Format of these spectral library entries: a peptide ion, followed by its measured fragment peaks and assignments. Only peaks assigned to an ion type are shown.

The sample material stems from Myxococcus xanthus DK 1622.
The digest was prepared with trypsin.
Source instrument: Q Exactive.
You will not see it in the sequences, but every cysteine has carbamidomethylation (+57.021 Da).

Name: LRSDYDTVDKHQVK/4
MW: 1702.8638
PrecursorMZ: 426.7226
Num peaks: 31
129.103 36 y_1-H2O+
130.087 13 y_1-NH3+
136.076 100 Imm-Y
147.113 15 y_1+
173.129 27 internal-TV-CO
189.087 8 internal-DT-CO
201.124 5 internal-TV
203.067 5 internal-SD
217.083 6 internal-DT
236.629 6 b_4++
244.129 6 internal-DK
246.182 6 y_2+
253.166 18 b_2-NH3+
266.125 11 internal-HQ
270.192 10 b_2+
320.203 6 y_5++
356.228 6 y_3-H2O+
357.221 8 b_3+
359.167 6 internal-RSD
374.241 7 y_3+
377.714 15 y_6++
472.252 97 b_4+
477.772 12 y_8++
511.299 17 y_4+
526.281 7 y_9-H2O++
535.287 10 y_9++
635.315 16 b_5+
639.395 8 y_5+
750.341 15 b_6+
754.422 19 y_6+
853.490 5 y_7+
Match confidence: very strong, 99%

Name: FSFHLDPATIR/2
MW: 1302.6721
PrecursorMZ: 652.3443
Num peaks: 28
110.072 53 Imm-H
120.081 37 Imm-F
175.119 18 y_1+
187.144 3 internal-TI-CO
207.113 8 a_2+
215.139 3 internal-TI
223.155 7 internal-HL-CO
235.108 6 b_2+
251.150 10 internal-HL
257.140 7 internal-FH-CO
285.134 13 internal-FH
366.178 7 internal-HLD
372.167 5 internal-SFH
398.218 3 internal-FHL
461.758 33 y_8++
491.239 13 a_4+
513.245 4 internal-FHLD
519.234 11 b_4+
535.294 7 y_9++
540.319 3 y_5-NH3+
557.341 100 y_5+
578.808 5 y_10++
604.326 4 a_5+
632.319 5 b_5+
672.367 24 y_6+
747.345 11 b_6+
785.451 28 y_7+
922.510 14 y_8+
Match confidence: very strong, 99%

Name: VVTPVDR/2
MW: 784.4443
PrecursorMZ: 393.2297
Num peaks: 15
70.066 61 Imm-P
72.082 100 Imm-V
74.061 8 Imm-T
171.149 62 a_2+
175.119 46 y_1+
199.144 33 b_2+
201.123 5 internal-VT
243.637 22 y_4++
294.161 5 y_5++
300.192 4 b_3+
334.690 7 y_6-H2O++
389.214 6 y_3+
486.267 28 y_4+
587.315 34 y_5+
686.379 6 y_6+
Match confidence: very strong, 99%

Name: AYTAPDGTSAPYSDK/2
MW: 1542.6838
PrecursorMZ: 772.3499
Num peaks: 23
129.103 6 y_1-H2O+
136.076 43 Imm-Y
147.113 8 y_1+
173.092 9 internal-TA
185.093 8 internal-PD-CO
207.113 59 a_2+
213.089 6 internal-PD
235.108 76 b_2+
318.145 100 b_3-H2O+
336.155 52 b_3+
349.172 7 y_3+
389.183 28 b_4-H2O+
463.180 7 internal-PYSD
569.255 40 y_11++
604.774 9 y_12++
609.288 67 y_5+
680.319 7 y_6+
767.356 7 y_7+
925.425 26 y_9+
1040.450 20 y_10+
1119.488 9 y_11-H2O+
1137.504 93 y_11+
1208.547 7 y_12+
Match confidence: very strong, 99%